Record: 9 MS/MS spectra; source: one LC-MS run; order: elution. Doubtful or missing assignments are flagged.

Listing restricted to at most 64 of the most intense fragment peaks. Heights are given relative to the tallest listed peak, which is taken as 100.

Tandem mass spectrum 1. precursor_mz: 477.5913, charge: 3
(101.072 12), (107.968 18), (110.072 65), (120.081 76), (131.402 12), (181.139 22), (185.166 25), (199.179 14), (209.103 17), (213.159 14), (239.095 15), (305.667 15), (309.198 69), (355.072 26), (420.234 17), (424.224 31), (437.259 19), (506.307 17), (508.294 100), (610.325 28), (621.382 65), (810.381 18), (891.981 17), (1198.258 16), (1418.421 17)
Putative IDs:
1) APAHAQSFLAQQR[Label:13C(6)] (prob. 0.90)
Fragment matches:
508.294,y4
120.081,imm(F)
309.198,y2
110.072,imm(H)
621.382,y5
181.139,y1
437.259,y3
810.381,b8
420.234,y3-NH3
209.103,int(AH)
101.072,imm(Q)

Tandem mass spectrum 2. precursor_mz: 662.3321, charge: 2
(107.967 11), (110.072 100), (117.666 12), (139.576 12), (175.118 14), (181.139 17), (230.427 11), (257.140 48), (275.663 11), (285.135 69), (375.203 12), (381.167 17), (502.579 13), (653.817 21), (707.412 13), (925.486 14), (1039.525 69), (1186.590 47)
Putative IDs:
1) HFNSMSGPATLR[Label:13C(6)] (prob. 0.90)
Fragment matches:
110.072,imm(H)
285.135,b2
1039.525,y10
257.140,a2
1186.590,y11
653.817,p-NH3^2
381.167,b3-H2O
181.139,y1
925.486,y9
707.412,y7

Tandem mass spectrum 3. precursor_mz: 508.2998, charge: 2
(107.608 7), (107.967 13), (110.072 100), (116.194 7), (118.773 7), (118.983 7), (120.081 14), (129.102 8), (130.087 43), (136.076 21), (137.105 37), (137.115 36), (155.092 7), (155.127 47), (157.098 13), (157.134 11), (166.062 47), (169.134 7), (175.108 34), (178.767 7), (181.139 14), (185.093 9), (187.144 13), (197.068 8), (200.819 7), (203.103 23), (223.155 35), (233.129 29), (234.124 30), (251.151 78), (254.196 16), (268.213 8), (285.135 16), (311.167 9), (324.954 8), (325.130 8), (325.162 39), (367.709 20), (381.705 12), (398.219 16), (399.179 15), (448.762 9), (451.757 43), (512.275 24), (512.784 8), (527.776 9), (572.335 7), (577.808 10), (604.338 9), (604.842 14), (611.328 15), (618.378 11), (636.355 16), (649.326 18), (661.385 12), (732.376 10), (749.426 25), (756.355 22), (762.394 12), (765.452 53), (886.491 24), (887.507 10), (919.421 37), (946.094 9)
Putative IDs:
1) LHFHNLVK[Label:13C(6)15N(2)] (prob. 0.99)
Fragment matches:
110.072,imm(H)
251.151,b2
765.452,y6
155.127,y1
451.757,y7^2
325.162,b5^2
137.115,y1-H2O
223.155,a2
649.326,b5
398.219,b3
254.196,y2
399.179,int(FHN)
120.081,imm(F)
381.705,b6^2
762.394,b6
618.378,y5

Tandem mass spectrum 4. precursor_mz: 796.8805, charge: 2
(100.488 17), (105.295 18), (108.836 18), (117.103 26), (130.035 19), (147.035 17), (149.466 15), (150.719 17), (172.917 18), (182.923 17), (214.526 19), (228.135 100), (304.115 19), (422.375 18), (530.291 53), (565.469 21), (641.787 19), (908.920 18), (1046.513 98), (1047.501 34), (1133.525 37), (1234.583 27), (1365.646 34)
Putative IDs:
1) VQMTSPSSTGSPMFK[Label:13C(6)15N(2)] (prob. 0.90)
Fragment matches:
228.135,b2
1046.513,y10
530.291,y4
1133.525,y11
1365.646,y13
1234.583,y12

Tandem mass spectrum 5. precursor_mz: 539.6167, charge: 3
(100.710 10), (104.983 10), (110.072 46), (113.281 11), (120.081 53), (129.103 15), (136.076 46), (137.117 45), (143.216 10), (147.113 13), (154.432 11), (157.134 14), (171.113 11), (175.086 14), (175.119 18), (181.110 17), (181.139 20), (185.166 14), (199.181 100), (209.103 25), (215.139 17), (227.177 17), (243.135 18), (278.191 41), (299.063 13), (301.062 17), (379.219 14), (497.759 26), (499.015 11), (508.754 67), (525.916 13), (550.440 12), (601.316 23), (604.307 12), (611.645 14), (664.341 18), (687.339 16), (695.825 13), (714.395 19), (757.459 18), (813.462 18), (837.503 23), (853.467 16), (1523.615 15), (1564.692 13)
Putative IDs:
1) LINANMM[Oxidation]VLGHEPR[Label:13C(6)] (prob. 0.45)
2) LINANM[Oxidation]MVLGHEPR[Label:13C(6)] (prob. 0.40)
Fragment matches (first sequence):
199.181,a2
110.072,imm(H)
278.191,y2
601.316,y5
181.139,y1
714.395,y6
813.462,y7
227.177,b2
695.825,y12^2

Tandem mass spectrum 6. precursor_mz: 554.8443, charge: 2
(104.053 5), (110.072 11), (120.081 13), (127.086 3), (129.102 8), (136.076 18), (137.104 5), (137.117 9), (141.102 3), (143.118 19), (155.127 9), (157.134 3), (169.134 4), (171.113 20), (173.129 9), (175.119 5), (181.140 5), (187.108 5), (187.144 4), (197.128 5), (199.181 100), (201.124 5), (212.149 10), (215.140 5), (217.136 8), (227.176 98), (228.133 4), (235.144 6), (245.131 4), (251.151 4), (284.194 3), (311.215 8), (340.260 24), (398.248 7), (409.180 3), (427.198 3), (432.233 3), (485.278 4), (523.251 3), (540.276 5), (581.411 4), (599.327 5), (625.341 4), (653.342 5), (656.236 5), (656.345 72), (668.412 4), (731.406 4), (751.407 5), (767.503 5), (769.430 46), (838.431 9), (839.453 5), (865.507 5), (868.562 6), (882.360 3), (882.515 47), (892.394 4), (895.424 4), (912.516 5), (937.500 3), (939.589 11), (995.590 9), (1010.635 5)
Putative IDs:
1) LLIIGNSSVGK[Label:13C(6)15N(2)] (prob. 0.35)
2) LLLIGNSSVGK[Label:13C(6)15N(2)] (prob. 0.30)
3) ILIIGNSSVGK[Label:13C(6)15N(2)] (prob. 0.30)
Fragment matches (first sequence):
199.181,a2
227.176,b2
656.345,y7
882.515,y9
769.430,y8
340.260,b3
171.113,int(IG)
143.118,int(IG-CO)
212.149,y2
137.117,y1-H2O
995.590,y10
155.127,y1
311.215,y3
398.248,y4
187.108,int(SV)
599.327,y6
485.278,y5

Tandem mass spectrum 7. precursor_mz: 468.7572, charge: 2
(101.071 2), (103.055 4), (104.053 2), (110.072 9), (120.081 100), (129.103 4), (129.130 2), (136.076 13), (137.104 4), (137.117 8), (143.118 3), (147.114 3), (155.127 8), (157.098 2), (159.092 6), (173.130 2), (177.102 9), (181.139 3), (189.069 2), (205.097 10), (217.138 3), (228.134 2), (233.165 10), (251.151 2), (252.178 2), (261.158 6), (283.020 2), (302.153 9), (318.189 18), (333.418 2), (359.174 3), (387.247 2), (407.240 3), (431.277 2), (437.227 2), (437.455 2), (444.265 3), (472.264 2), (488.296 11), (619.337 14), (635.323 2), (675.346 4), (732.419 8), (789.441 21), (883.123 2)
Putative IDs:
1) FGIMGLYK[Label:13C(6)15N(2)] (prob. 0.99)
Fragment matches:
120.081,imm(F)
789.441,y7
318.189,y2
136.076,imm(Y)
488.296,y4
205.097,b2
177.102,a2
302.153,int(GIM)
155.127,y1
732.419,y6
137.117,y1-H2O
359.174,int(GIMG)
104.053,imm(M)
431.277,y3
189.069,int(MG)

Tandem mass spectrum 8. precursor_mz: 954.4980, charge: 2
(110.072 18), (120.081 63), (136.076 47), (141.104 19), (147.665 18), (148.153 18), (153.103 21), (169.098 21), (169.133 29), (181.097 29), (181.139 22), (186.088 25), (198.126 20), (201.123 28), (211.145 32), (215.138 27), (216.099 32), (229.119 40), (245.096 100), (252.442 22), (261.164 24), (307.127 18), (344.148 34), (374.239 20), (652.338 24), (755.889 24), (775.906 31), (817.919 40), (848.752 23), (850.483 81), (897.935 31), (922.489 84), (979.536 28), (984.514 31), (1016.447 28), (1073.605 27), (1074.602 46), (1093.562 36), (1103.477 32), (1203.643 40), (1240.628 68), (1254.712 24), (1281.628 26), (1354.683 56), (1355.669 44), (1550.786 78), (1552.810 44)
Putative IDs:
1) IPM[Oxidation]PVNFNEPLSMLQR[Label:13C(6)] (prob. 0.99)
Fragment matches:
922.489,p-CH4SO^2
850.483,y7
1550.786,y13
1240.628,y10
120.081,imm(F)
1354.683,y11
1355.669,b12
1093.562,y9
211.145,b2
775.906,y13^2
897.935,y15^2
979.536,y8
181.139,y1

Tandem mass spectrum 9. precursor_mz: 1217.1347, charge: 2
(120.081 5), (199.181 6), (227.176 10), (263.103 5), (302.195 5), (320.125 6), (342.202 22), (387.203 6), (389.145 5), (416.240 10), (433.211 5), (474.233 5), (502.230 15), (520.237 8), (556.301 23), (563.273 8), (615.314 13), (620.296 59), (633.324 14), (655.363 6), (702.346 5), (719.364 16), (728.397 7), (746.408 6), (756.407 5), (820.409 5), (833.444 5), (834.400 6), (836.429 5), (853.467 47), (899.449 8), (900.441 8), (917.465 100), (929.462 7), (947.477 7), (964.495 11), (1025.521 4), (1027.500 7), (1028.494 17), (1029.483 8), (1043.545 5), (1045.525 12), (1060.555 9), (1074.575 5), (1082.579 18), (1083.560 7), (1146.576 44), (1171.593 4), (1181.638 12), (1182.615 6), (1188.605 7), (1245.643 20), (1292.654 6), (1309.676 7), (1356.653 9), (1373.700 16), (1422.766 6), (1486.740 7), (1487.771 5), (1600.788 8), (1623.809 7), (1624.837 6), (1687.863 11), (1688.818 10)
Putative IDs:
1) LLDFGSLSNLQVTQPTVGM[Oxidation]NFK[Label:13C(6)15N(2)] (prob. 0.99)
Fragment matches:
917.465,y8
620.296,y5
853.467,y8-CH4SO
1146.576,y10
556.301,y5-CH4SO
342.202,b3
1245.643,y11
1082.579,y10-CH4SO
1028.494,y9-NH3
719.364,y6
1373.700,y12
502.230,int(PTVGM[Oxidation])
633.324,b6
615.314,b6-H2O
1181.638,y11-CH4SO
1045.525,y9
1687.863,y15
964.495,y18-NH3^2
416.240,y3
227.176,b2
563.273,y4
899.449,y8-H2O
900.441,y8-NH3
728.397,b7-H2O
947.477,b9
199.181,a2
746.408,b7
655.363,y6-CH4SO
320.125,int(DFG)
433.211,int(LDFG)
702.346,y6-NH3
120.081,imm(F)
1043.545,b10-NH3
820.409,y7
833.444,b8
302.195,y2
263.103,int(DF)
1171.593,b11-NH3

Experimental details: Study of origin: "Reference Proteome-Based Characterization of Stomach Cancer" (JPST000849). The biological material was derived from Homo sapiens. Recorded for this sample: strain: SNU-1; material: cells; health: stomach cancer; fraction: fraction 7. Peptides were generated by digestion with trypsin. Instrument and fragmentation method: Q Exactive, HCD.